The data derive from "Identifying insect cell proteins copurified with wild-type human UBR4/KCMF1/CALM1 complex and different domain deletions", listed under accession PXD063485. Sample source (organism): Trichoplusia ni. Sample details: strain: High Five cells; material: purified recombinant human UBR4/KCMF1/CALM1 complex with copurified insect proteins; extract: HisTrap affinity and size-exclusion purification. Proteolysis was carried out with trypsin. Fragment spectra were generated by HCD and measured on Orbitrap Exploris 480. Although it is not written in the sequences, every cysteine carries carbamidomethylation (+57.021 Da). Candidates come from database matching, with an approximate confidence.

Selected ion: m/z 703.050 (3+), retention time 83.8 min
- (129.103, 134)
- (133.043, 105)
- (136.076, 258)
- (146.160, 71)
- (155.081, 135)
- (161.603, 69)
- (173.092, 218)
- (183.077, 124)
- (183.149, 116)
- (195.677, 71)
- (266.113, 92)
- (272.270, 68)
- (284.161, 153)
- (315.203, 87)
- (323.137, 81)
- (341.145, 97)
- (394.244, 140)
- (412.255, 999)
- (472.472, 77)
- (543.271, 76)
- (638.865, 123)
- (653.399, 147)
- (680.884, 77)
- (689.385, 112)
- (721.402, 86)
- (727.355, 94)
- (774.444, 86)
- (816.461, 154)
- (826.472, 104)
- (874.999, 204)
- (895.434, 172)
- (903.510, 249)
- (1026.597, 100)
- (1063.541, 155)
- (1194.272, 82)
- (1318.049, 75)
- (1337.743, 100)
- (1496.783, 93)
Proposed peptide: EATGPPIRVCPLYAGLPPAK (probable)
Chemical formula: C96H155N25O26S | Intensity explained: 65% | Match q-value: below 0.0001 | Organism: Trichoplusia ni | Measured neutral mass: 2106.128 Da | Order not shown by the fragments: E1-T3, P6-I7, R8-C10, P11-L12, A14-L16, P18-K20
Peak annotations: y4 at 412.255 | imm(Y) at 136.076 | y17 2+ at 903.510 | a2 at 173.092 | y16 2+ at 874.999 | b10-H2O at 1063.541 | y8 at 816.461 | y7 at 653.399 | y4-H2O at 394.244 | internal GP at 155.081 | y1-H2O at 129.103 | b2-H2O at 183.077 | imm(C(cam)) at 133.043 | y15 2+ at 826.472 | y10 at 1026.597 | b4-H2O at 341.145 | y3 at 315.203 | y13 2+ at 721.402